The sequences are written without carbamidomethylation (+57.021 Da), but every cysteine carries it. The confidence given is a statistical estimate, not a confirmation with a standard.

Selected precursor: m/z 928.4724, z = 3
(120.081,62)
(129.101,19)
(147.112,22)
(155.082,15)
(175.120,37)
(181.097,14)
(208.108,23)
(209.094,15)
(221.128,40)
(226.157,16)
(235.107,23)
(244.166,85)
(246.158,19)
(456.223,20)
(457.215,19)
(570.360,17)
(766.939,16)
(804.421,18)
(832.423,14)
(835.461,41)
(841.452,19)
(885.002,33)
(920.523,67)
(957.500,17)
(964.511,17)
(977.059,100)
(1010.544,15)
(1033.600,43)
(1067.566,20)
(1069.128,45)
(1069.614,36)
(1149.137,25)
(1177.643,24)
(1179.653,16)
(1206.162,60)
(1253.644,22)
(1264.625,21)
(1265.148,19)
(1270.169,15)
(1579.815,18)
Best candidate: DEQGGCAILAVHLNTLLGERPVQHR
Conf.: highly likely, 90%
Also possible: none found
Calculated monoisotopic mass: 2782.4297 Da; Matched intensity: 43%; Bonds covered: 12 of 24; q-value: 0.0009; Species: Bos taurus; Measured neutral mass: 2782.395 Da; Stretches of unproven order: D1-E2, L13-H24
Ions assigned:
(120.081,62) [?]
(129.101,19) [?]
(147.112,22) [?]
(155.082,15) [?]
(175.120,37) [y1]
(181.097,14) [?]
(208.108,23) [?]
(209.094,15) [?]
(221.128,40) [?]
(226.157,16) [?]
(235.107,23) [?]
(244.166,85) [?]
(246.158,19) [?]
(456.223,20) [?]
(457.215,19) [?]
(570.360,17) [?]
(766.939,16) [y13²⁺]
(804.421,18) [?]
(832.423,14) [?]
(835.461,41) [y14²⁺]
(841.452,19) [?]
(885.002,33) [y15²⁺]
(920.523,67) [y16²⁺]
(957.500,17) [?]
(964.511,17) [?]
(977.059,100) [y17²⁺]
(1010.544,15) [?]
(1033.600,43) [y18²⁺]
(1067.566,20) [?]
(1069.128,45) [y19²⁺]
(1069.614,36) [?]
(1149.137,25) [y20²⁺]
(1177.643,24) [y21²⁺]
(1179.653,16) [?]
(1206.162,60) [y22²⁺]
(1253.644,22) [?]
(1264.625,21) [?]
(1265.148,19) [?]
(1270.169,15) [y23²⁺]
(1579.815,18) [?]

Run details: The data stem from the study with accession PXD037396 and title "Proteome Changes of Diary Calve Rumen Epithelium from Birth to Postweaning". The sample comes from Bos taurus. Experimental condition: strain: Holstein; material: rumen epithelium. The protein sample was treated with trypsin for digestion. Mass spectrometer Q Exactive HF, fragmentation HCD.